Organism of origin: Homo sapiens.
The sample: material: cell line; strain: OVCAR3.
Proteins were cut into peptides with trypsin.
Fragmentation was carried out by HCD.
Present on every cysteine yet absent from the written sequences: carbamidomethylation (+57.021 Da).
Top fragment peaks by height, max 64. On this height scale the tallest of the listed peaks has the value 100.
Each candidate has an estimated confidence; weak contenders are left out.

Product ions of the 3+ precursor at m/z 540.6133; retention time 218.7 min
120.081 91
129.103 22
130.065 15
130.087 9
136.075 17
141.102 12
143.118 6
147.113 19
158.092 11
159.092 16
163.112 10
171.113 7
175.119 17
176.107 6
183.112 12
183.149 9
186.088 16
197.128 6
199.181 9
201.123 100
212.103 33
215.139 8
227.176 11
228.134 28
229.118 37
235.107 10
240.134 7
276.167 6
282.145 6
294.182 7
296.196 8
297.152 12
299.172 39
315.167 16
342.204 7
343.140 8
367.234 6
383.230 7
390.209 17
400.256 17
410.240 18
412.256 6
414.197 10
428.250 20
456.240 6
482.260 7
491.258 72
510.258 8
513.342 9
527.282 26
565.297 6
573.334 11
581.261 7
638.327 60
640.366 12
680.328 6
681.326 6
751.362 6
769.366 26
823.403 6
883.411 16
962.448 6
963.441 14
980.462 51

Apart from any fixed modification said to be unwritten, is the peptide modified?
No, there is none to report.

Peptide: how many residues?
Its length is 14 residues.

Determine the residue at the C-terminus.
The residue is arginine (R).

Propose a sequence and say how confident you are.
DLLNALPNMFTNTR
Confidence in the match: high, 99%

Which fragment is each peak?
175.119  y1
276.167  y2
390.209  y3
491.258  y4
638.327  y5
769.366  y6
883.411  y7
980.462  y8
229.118  b2
342.204  b3
456.240  b4
527.282  b5
640.366  b6
158.092  y1-17
751.362  y6-18
962.448  y8-18
963.441  y8-17
510.258  b5-17
201.123  a2
428.250  a4
186.088  int NA
199.181  int LL-28
212.103  int PN
227.176  int LL
228.134  int LN
299.172  int LNA
412.256  int LLNA
120.081  imm F